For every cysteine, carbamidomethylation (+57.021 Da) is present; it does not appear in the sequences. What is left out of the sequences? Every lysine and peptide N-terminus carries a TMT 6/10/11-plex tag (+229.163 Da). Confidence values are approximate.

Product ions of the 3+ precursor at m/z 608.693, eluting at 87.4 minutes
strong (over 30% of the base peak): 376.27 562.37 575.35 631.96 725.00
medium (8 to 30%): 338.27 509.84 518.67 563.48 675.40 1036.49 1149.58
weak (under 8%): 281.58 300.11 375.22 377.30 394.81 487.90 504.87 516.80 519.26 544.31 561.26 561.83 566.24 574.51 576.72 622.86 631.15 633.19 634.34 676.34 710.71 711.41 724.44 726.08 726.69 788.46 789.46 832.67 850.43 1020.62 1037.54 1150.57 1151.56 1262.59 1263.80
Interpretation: FGTVDTWLIWK [very strong, 99%]
PTMs: only the fixed ones; Chemical formula: C84[13C]8H136N16[15N]2O20; Share of listed intensity explained: 91%; Cleavages seen: 6 of 10; From protein: Glycerol kinase (glpK, P0A6F4); Measured neutral mass: 1823.057 Da; Termini: one end was not made by the enzyme; Residues the ladder does not order: G2-T6
Assignments: 376.27 [y1], 562.37 [y2], 675.40 [y3], 338.27 [y3++], 788.46 [y4], 394.81 [y4++], 724.44 [y10++], 850.43 [b6], 1036.49 [b7], 518.67 [b7++], 1149.58 [b8], 575.35 [b8++], 1262.59 [b9], 631.96 [b9++], 725.00 [b10++], 544.31 [y2-H2O], 509.84 [b7-H2O++], 566.24 [b8-H2O++], 563.48 [y2 M+1], 676.34 [y3 M+1], 789.46 [y4 M+1], 1037.54 [b7 M+1], 1150.57 [b8 M+1]

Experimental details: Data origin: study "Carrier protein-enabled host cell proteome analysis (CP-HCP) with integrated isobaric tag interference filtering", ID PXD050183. The sample was sourced from Escherichia coli. Experimental condition: strain: DH5-alpha; material: cell lysate digest; medium: LB broth. The enzyme used for digestion was trypsin. The spectra come from Orbitrap Fusion, and fragmentation was by CID. The fragment scans are low resolution (about ±0.5 m/z).